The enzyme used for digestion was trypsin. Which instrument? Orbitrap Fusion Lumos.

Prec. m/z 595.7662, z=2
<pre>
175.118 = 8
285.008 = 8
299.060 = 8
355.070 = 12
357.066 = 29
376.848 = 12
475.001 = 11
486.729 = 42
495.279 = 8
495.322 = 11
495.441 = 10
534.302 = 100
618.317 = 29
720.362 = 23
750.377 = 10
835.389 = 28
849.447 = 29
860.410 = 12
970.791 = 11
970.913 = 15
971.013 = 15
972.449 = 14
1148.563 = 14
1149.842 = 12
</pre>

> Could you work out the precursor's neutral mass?
1189.518 Da, which is the difference m/z − 1.00728 multiplied by 2.

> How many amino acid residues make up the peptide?
10 amino acid residues.

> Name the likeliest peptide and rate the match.
1. AM[Oxidation]HDADPYVR: 99%

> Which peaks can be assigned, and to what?
- 175.118: y1
- 486.729: y8++
- 534.302: y4
- 720.362: y6
- 835.389: y7
- 972.449: y8

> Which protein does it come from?
AP complex subunit beta (SS50377_11226, V6M5H2), residues 122 to 131.